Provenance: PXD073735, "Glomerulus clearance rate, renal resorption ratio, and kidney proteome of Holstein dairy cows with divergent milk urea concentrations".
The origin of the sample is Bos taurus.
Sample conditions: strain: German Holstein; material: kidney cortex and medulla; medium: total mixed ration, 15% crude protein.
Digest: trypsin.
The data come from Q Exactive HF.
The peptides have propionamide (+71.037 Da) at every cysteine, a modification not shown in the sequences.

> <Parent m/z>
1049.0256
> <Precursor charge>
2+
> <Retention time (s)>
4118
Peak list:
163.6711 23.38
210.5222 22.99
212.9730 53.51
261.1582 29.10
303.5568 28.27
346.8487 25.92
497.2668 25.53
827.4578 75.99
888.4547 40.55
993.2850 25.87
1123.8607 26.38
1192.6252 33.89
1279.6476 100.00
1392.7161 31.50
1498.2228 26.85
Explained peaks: y2+ +NK 261.1582 | y7+ 827.4578 | y10+ +TYT 1192.6252 | y11+ +S 1279.6476 | y12+ +L 1392.7161 | y17++ 888.4547 | int PGSAAL 497.2668
Putative IDs:
1) SFSPGSAALSTYTPENLLNK	high
Elemental formula: C93H145N23O32
Theoretical neutral mass: 2096.0426 Da
Error: -2.8 ppm
Explained intensity: 59%
Backbone bonds with an ion: 6 of 19
Species: Bos taurus
Neutral mass: 2096.037 Da